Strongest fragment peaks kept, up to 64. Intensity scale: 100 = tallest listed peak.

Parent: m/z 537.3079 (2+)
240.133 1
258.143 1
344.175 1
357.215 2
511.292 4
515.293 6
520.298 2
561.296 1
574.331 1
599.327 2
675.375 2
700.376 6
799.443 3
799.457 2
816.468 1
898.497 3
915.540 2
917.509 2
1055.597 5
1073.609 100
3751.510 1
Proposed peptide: GTVVTGRVER [0.90]
Modified residues: none
Elemental formula: C44H80N16O15
Calculated monoisotopic mass: 1072.5989 Da
Intensity explained: 82%
Bond coverage: 3 of 9
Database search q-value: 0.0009
Taxon: Caulobacter vibrioides
Stretches of unproven order: G1-T2, T5-R10
Annotated peaks:
m/z 240.133: b3-H2O+
m/z 258.143: b3+
m/z 357.215: b4+
m/z 599.327: y5-NH3+
m/z 700.376: y6-NH3+
m/z 799.443: y7-NH3+
m/z 816.468: y7+
m/z 898.497: y8-NH3+
m/z 915.540: y8+
m/z 1073.609: precursor+

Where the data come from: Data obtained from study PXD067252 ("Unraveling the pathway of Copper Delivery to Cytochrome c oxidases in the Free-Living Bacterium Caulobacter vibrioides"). Sample organism: Caulobacter vibrioides NA1000. Sample conditions: strain: NA1000; material: whole cells. The sample was digested using trypsin. The experiment used timsTOF Pro as its mass spectrometer.